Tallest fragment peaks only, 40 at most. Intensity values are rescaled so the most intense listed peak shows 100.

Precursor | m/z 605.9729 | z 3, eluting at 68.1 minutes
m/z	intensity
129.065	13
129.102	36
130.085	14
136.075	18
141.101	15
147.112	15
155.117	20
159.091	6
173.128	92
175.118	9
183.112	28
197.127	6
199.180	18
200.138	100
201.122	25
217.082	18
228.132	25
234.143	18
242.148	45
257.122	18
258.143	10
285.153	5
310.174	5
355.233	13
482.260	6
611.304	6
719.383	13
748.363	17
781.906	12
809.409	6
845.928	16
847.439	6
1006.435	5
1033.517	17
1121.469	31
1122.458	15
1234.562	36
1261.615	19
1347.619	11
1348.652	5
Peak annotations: y1 +K = 147.112, y2 +Y = 310.174, y4 +AT = 482.260, y5 +E = 611.304, y6 +H = 748.363, y8 +EE = 1006.435, y9 +D = 1121.469, y10 +I = 1234.562, y11 +I = 1347.619, b2 +NI = 228.132, b3 +G = 285.153, y1-H2O = 129.102, y1-NH3 = 130.085, a2 = 200.138, internal-IGA = 242.148, internal-IGAI = 355.233, immonium Y = 136.075
Top candidate: NIGAIIIDEEHEATYK - confident, 99%
PTMs: none | Formula: C80H126N20O28 | Monoisotopic mass: 1814.9050 Da | Precursor error: -4.5 ppm | Explained intensity: 49% | Source protein: Replication restart protein PriA (priA, A0AAX1JZV9) | Measured neutral mass: 1814.897 Da | Order not shown by the fragments: N1-I2, A4-I5, A13-T14

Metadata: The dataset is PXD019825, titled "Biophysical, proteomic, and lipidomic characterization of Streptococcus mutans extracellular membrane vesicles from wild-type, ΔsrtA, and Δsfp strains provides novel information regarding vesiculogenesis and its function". This one is from Streptococcus mutans serotype C. Sample details: material: cytoplasmic membrane; medium: Terleckyj defined medium; genotype: srtA deletion. Digestion enzyme: trypsin. Note that the instrument was Q Exactive HF.